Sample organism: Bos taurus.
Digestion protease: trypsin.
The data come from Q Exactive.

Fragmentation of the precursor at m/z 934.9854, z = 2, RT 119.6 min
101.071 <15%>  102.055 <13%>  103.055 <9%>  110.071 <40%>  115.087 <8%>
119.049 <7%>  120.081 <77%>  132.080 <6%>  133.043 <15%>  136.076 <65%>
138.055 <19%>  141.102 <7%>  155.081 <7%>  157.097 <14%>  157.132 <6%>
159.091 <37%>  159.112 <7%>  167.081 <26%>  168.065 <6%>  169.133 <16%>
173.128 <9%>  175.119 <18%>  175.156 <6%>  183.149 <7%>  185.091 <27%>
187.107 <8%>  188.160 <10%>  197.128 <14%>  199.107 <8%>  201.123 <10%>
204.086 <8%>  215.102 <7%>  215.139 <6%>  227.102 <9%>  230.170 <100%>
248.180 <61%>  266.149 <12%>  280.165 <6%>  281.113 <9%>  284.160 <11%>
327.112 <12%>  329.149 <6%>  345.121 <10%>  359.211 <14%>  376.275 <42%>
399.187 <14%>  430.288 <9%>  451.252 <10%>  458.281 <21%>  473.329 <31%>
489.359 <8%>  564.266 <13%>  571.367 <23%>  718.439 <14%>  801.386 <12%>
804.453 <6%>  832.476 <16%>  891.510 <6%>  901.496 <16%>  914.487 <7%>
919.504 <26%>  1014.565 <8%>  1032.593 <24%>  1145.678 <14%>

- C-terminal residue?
  Phenylalanine, F.

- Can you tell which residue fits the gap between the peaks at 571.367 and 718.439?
  Taking the difference yields 147.072, in agreement with phenylalanine (F), residue mass 147.068.

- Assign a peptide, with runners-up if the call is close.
  1. [+229.1629]-EVIFNSLLC[+57.0215]PSVDF (near certain)

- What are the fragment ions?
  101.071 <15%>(?)  102.055 <13%>(imm E)  103.055 <9%>(?)  110.071 <40%>(?)  115.087 <8%>(?)
119.049 <7%>(?)  120.081 <77%>(imm F)  132.080 <6%>(?)  133.043 <15%>(imm C(cam))  136.076 <65%>(?)
138.055 <19%>(?)  141.102 <7%>(?)  155.081 <7%>(?)  157.097 <14%>(?)  157.132 <6%>(?)
159.091 <37%>(?)  159.112 <7%>(?)  167.081 <26%>(?)  168.065 <6%>(?)  169.133 <16%>(?)
173.128 <9%>(?)  175.119 <18%>(?)  175.156 <6%>(?)  183.149 <7%>(?)  185.091 <27%>(?)
187.107 <8%>(?)  188.160 <10%>(?)  197.128 <14%>(?)  199.107 <8%>(?)  201.123 <10%>(?)
204.086 <8%>(?)  215.102 <7%>(?)  215.139 <6%>(?)  227.102 <9%>(?)  230.170 <100%>(intact tag)
248.180 <61%>(?)  266.149 <12%>(int(PSV-H2O))  280.165 <6%>(?)  281.113 <9%>(y2)  284.160 <11%>(int(PSV))
327.112 <12%>(int(C[+57.0215]PS-H2O))  329.149 <6%>(?)  345.121 <10%>(int(C[+57.0215]PS))  359.211 <14%>(b1)  376.275 <42%>(?)
399.187 <14%>(int(PSVD))  430.288 <9%>(a2)  451.252 <10%>(?)  458.281 <21%>(b2)  473.329 <31%>(?)
489.359 <8%>(?)  564.266 <13%>(y5)  571.367 <23%>(b3)  718.439 <14%>(b4)  801.386 <12%>(?)
804.453 <6%>(?)  832.476 <16%>(b5)  891.510 <6%>(a6)  901.496 <16%>(b6-H2O)  914.487 <7%>(?)
919.504 <26%>(b6)  1014.565 <8%>(?)  1032.593 <24%>(b7)  1145.678 <14%>(b8)

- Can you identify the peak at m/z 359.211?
  The peak at m/z 359.211 is assigned to b1, which represents the first residue (E), charge 1+.